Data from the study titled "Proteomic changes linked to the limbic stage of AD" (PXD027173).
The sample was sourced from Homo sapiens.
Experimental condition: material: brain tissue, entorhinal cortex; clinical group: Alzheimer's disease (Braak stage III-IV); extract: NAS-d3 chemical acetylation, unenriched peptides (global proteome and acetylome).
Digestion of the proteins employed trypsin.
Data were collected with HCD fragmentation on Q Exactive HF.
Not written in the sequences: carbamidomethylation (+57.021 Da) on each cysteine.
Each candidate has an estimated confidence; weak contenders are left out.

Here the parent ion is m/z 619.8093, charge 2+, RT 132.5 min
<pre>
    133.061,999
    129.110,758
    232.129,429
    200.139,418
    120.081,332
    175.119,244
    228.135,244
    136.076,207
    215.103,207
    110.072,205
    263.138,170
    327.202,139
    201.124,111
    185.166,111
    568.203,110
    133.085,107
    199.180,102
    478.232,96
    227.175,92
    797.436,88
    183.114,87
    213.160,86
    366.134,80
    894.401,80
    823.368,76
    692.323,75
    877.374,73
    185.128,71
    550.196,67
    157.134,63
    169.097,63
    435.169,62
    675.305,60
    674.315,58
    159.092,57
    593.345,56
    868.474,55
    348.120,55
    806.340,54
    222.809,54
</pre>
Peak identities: 133.061 (y1 +N); 232.129 (y2 +V); 228.135 (b2 +NL); 327.202 (b3 +V); 692.323 (b6 +DSY); 823.368 (b7 +M); 894.401 (b8 +A); 215.103 (y2-NH3); 674.315 (b6-H2O); 675.305 (b6-NH3); 806.340 (b7-NH3); 877.374 (b8-NH3); 200.139 (a2); 157.134 (internal AI-CO); 185.128 (internal AI); 185.166 (internal LV-CO); 213.160 (internal LV); 136.076 (Y immonium)
Best candidate: NLVDSYMAIVN [0.99]
Modifications: none
Calculated monoisotopic mass: 1237.6013 Da
Error: +2.2 ppm
Intensity explained: 53%
Backbone bonds with an ion: 7 of 10
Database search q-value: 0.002
Termini: one end was not made by the enzyme
Order taken from the database: N1-L2, D4-Y6